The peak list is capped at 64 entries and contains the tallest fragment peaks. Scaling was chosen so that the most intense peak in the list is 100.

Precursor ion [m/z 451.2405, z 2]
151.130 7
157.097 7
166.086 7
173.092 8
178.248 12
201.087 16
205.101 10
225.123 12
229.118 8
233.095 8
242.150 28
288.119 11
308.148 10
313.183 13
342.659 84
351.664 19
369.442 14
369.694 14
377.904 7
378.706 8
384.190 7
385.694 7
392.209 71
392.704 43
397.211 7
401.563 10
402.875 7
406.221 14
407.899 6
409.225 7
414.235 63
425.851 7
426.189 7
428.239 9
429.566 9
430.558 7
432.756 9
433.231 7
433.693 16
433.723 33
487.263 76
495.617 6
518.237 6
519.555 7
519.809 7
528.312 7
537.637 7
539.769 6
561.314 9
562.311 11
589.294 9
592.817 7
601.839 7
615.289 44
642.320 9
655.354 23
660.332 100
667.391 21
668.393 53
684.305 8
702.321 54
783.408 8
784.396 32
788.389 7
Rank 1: LQARADEV - 0.99
Theoretical neutral mass: 900.4665 Da
Intensity explained: 24%
Cleavages seen: 5 of 7
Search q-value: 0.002
Measured neutral mass: 900.466 Da
Order taken from the database: R4-D6
Fragment annotation: 589.294 (y5); 660.332 (y6); 788.389 (y7); 242.150 (b2); 655.354 (b6); 784.396 (b7); 392.704 (b7++); 229.118 (y2-H2O); 642.320 (y6-H2O); 385.694 (y7-H2O++); 225.123 (b2-NH3); 384.190 (b7-NH3++)
Probably mixed in: AESPAGHSF (2+, m/z 451.70): 166.086 (y1); 201.087 (b2); 288.119 (b3); 518.237 (y5); 615.289 (y6); 702.321 (y7)

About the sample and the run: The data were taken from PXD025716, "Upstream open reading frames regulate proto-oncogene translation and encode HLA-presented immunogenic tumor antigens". The material is from Homo sapiens. The sample: material: CD34-enriched hematopoietic progenitor cells from mobilized blood; clinical group: benign (no hematological malignancy); extract: HLA class I peptides (W6/32 immunoaffinity); method: nano-LC-MS/MS, Orbitrap Fusion Lumos, CID, positive. Peptides analyzed as is, no protease digest. Acquired with CID fragmentation.